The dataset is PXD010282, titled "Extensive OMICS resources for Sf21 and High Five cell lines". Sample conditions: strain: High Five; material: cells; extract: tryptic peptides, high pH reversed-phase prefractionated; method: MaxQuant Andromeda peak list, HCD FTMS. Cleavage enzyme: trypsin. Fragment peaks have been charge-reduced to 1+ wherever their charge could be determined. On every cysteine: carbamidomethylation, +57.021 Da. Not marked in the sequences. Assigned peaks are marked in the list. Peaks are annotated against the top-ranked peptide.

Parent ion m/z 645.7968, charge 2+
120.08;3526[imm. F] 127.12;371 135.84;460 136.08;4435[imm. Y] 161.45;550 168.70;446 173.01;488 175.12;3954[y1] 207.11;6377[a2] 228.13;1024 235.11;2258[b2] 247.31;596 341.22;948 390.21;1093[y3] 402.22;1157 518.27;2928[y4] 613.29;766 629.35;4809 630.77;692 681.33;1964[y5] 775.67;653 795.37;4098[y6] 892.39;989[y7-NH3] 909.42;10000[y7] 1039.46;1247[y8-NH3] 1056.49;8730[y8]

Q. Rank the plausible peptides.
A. AYFNNYQTNR - very high

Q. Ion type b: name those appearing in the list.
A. b2.

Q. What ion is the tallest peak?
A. Peak m/z 909.42 -> y7: the last 7 residues (NNYQTNR), charge 1+.